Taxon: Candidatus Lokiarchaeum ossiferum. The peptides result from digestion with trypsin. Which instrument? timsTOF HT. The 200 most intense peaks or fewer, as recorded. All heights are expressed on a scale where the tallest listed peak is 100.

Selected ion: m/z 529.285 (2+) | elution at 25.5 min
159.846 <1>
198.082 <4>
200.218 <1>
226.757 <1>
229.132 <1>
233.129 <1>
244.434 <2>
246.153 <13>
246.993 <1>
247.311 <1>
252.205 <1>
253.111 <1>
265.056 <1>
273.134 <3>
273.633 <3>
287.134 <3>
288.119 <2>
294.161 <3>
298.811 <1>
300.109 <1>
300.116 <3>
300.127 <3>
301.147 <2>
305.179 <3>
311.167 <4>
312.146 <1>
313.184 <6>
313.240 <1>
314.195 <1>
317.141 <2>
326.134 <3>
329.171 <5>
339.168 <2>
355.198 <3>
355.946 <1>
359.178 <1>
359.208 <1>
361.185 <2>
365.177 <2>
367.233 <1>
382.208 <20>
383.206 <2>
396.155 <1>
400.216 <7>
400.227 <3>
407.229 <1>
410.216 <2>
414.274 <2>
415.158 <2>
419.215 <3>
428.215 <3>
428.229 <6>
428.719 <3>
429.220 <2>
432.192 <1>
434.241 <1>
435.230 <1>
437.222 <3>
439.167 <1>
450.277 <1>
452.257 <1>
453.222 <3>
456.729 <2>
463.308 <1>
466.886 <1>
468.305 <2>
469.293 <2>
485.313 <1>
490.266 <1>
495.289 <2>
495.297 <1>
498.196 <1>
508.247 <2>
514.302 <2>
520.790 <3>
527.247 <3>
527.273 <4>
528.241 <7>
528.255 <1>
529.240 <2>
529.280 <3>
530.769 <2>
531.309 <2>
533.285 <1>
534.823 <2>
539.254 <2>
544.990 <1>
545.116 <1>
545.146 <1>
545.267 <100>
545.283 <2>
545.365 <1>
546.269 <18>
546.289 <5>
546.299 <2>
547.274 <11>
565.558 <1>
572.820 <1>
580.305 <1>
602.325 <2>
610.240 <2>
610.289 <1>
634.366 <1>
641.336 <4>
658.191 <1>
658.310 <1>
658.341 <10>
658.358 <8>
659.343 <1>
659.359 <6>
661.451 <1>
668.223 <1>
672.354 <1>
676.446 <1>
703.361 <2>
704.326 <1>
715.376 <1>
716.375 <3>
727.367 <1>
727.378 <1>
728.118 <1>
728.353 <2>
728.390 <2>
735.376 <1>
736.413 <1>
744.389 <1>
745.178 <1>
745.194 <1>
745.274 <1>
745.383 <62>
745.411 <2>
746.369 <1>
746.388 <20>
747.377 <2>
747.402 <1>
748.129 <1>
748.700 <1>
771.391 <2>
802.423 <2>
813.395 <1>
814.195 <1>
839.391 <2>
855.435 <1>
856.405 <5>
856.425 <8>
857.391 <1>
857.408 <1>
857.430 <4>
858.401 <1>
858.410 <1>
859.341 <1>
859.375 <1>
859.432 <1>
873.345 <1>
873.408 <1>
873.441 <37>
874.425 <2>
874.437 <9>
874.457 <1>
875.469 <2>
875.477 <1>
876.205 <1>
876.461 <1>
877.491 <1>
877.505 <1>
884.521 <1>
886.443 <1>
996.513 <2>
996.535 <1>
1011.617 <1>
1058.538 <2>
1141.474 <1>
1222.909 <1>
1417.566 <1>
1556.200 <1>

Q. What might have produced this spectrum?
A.
1) AIQSLPSDAR, secure

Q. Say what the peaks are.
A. y2-NH3 at 229.13, y2 at 246.15, y5(2+) at 273.13, internal PSD at 300.12, b3 at 313.18, y3 at 361.19, b4-H2O at 382.21, b4 at 400.22, y8-H2O(2+) at 428.22, y8-H2O(2+)+i at 428.72, y8-H2O(2+)+2i at 429.22, y8(2+) at 437.22, b5-H2O at 495.29, y5-H2O at 527.25, y5-H2O+i at 528.26, precursor(2+) at 529.28, y5 at 545.27, y5+i at 546.27, y5+2i at 547.27, y6-NH3 at 641.34, y6 at 658.36, y6+i at 659.36, y7-H2O at 727.37, y7-NH3 at 728.35, y7 at 745.38, y7+i at 746.39, y8-H2O at 855.44, y8-NH3 at 856.43, y8-NH3+i at 857.43, y8 at 873.44, y8+i at 874.44

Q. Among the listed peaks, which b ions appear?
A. b3 and b4.